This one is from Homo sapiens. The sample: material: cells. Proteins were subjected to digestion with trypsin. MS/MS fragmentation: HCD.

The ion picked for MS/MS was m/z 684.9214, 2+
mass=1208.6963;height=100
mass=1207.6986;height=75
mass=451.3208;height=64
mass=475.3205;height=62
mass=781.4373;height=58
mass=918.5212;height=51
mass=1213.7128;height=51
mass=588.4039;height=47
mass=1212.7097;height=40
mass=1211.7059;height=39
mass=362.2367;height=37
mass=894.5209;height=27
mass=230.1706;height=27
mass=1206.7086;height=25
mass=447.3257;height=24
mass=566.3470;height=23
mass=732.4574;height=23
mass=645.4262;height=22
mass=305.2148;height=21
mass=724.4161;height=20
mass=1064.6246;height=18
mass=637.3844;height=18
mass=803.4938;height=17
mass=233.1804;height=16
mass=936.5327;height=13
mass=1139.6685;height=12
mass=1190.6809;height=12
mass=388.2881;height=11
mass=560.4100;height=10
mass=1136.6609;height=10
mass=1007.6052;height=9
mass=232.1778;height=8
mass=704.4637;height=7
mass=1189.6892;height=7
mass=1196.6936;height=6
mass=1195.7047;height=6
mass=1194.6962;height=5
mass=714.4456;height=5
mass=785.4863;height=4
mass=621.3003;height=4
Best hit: [TMTpro]-GLLGSADK[TMTpro] (very high, 99%)
Mods: a TMTpro tag on the N-terminus and a TMTpro tag on K8
Theoretical neutral mass: 1367.8270 Da
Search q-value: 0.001
Source protein: FAST kinase domain-containing protein 4 (TBRG4, Q969Z0)
Neutral mass: 1367.828 Da
Order not shown by the fragments: none
Interpreted peaks:
y1: 451.32
b2: 475.32
y5: 781.44
b7: 918.52
b3: 588.40
b1: 362.24
y6: 894.52
a2: 447.33
y2: 566.35
b5: 732.46
b4: 645.43
tag ion: 305.21
y4: 724.42
y3: 637.38
b6: 803.49
a3: 560.41
y7: 1007.61
a5: 704.46
b5-H2O: 714.45
b6-H2O: 785.49